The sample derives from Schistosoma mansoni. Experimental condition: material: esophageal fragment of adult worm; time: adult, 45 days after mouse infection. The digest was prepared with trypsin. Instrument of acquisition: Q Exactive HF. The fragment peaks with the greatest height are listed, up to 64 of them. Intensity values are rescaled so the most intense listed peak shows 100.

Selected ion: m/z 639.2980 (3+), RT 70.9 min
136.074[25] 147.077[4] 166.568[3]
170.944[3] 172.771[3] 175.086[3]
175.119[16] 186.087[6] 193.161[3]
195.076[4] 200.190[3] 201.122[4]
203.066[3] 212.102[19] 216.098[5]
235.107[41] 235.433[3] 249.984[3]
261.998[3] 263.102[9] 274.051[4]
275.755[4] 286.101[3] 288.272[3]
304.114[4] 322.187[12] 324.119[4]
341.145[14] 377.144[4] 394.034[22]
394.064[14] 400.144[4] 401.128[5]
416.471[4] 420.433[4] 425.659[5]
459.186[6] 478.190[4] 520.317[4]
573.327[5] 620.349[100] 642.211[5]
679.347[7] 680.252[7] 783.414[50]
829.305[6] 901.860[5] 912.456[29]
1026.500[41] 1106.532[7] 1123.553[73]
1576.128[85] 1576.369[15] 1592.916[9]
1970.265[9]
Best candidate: DFNTSDIPNEYGQIFR, 0.99
PTMs: none
Calculated monoisotopic mass: 1914.8748 Da
Error: -1.4 ppm
Intensity explained: 64%
Bond coverage: 11 of 15
Measured neutral mass: 1914.872 Da
Peak identities: {"136.074": "immonium Y", "175.119": "y_1", "186.087": "internal-GQ", "203.066": "internal-SD", "212.102": "internal-PN", "216.098": "internal-NT", "235.107": "a_2", "263.102": "b_2", "286.101": "internal-TSD-18", "304.114": "internal-TSD", "322.187": "y_2", "341.145": "internal-PNE", "377.144": "b_3", "478.190": "b_4", "620.349": "y_5", "680.252": "b_6", "783.414": "y_6", "912.456": "y_7", "1026.500": "y_8", "1106.532": "y_9-17", "1123.553": "y_9"}